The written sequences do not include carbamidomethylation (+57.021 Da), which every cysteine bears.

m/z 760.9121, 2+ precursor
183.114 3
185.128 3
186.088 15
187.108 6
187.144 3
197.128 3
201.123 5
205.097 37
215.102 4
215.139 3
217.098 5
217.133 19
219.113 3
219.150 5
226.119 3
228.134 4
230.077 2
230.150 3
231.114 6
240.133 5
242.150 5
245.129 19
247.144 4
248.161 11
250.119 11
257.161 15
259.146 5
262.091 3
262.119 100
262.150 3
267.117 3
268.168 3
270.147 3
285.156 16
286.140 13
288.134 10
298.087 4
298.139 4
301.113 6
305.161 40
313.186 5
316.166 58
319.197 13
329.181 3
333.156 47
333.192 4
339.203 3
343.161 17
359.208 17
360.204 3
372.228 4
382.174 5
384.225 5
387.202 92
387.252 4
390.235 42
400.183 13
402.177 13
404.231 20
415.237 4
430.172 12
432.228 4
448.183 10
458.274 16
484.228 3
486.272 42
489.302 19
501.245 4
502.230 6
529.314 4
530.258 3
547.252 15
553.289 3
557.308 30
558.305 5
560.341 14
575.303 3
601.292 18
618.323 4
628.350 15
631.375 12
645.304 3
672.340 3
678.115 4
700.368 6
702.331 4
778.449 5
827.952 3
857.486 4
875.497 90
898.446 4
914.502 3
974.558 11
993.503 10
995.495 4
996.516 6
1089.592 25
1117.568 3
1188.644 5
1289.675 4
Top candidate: FGGAVDVPFAAVAATK
Estimated confidence: 99%
PTMs: none
Precursor mass error: +4.1 ppm
Explained intensity: 67%
Bonds covered: 13 of 15
Taxon: Leishmania mexicana
Precursor neutral mass: 1519.810 Da
Annotated peaks: b3 = 262.119, int(PFAA) = 387.202, y9 = 875.497, int(PFA) = 316.166, b4 = 333.156, y4 = 390.235, int(PFAAV) = 486.272, a4 = 305.161, b2 = 205.097, int(PFAAVA) = 557.308, y11 = 1089.592, a5 = 404.231, y5 = 489.302, int(GAVD) = 343.161, int(GGAV) = 285.156, b6 = 547.252, int(GGA) = 186.088, y6 = 560.341, y3 = 319.197, int(AVD) = 286.140, y7 = 631.375, y10 = 974.558, y2 = 248.161, y8 = 778.449, int(AAV) = 242.150, int(AAVA) = 313.186, y9-H2O = 857.486, b5 = 432.228, y4-H2O = 372.228, int(GAV) = 228.134, int(VPFA) = 415.237, y2-H2O = 230.150

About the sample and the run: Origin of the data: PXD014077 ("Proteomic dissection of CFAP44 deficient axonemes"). This one is from Leishmania mexicana MHOM/GT/2001/U1103. Conditions of this sample: strain: MHOM/GT/2001/U1103 Cas9 T7; material: flagellar skeletons (axonemes) of promastigotes; genotype: parental (Cas9 T7); extract: detergent- and salt-insoluble flagellar skeleton fraction. Proteins were proteolysed with trypsin. Instrument = Q Exactive; fragmentation = HCD.